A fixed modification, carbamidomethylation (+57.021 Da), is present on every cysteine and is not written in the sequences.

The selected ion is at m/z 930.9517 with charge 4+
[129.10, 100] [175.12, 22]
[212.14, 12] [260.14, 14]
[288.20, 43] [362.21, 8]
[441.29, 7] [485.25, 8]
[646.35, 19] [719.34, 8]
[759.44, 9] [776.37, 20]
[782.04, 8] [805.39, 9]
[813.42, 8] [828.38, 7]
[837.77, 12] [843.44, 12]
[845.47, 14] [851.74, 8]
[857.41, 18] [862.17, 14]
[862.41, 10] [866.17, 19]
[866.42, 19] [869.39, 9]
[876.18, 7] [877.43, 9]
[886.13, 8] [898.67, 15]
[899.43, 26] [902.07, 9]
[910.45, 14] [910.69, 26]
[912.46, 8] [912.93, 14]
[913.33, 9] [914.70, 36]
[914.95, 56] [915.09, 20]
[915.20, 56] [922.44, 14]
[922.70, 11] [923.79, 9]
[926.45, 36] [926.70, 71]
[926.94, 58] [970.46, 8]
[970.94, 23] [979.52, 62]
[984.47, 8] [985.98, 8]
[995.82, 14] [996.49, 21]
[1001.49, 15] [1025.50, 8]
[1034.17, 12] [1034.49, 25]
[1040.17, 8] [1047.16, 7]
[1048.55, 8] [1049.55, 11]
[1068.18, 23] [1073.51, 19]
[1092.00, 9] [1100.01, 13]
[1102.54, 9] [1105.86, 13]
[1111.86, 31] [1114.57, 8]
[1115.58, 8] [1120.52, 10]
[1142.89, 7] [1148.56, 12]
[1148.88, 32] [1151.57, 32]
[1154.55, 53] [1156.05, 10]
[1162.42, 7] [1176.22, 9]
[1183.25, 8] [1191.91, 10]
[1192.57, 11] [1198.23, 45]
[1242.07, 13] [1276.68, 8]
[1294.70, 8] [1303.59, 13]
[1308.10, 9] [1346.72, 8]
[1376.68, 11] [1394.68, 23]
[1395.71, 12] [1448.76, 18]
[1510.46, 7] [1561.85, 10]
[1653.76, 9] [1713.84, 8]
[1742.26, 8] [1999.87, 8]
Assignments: 926.70: prec-17^4+, 979.52: y9, 926.94: prec-17^4+ 13C, 1154.55: y30^3+, 1198.23: y31^3+, 288.20: y2, 926.45: prec-18^4+, 1151.57: y11, 1111.86: y29^3+, 1394.68: y13, 175.12: y1, 776.37: b19^3+, 866.17: y30^4+, 1073.51: y28^3+, 646.35: y6, 866.42: y30^4+ 13C, 857.41: b21^3+, 1001.49: y26^3+, 260.14: b2, 843.44: y22^3+, 1376.68: y13-18, 759.44: y7, 485.25: b4-18, 719.34: b6
ID: KMKDTDSEEEIREAFRVFDKDGN[Deamidated]GYISAAELR
Confidence: highly likely, 90%
Error: +1.1 ppm
Intensity explained: 38%
Backbone bonds with an ion: 13 of 31
Precursor neutral mass: 3719.778 Da
Order not fixed by the main ion series: T5-D6, S7-E10, I11-D19, K20-D21, G22-N23, G24-Y25, S27-E30

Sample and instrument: Sampled organism(s): Homo sapiens. Experimental condition: clinical group: histologically normal; time: fetal; material: ovary; extract: basic reversed-phase peptide fractionation; method: basic reversed-phase fractionation, LTQ Orbitrap Elite; fraction: 24. Digested with trypsin. Note that fragmentation was by HCD.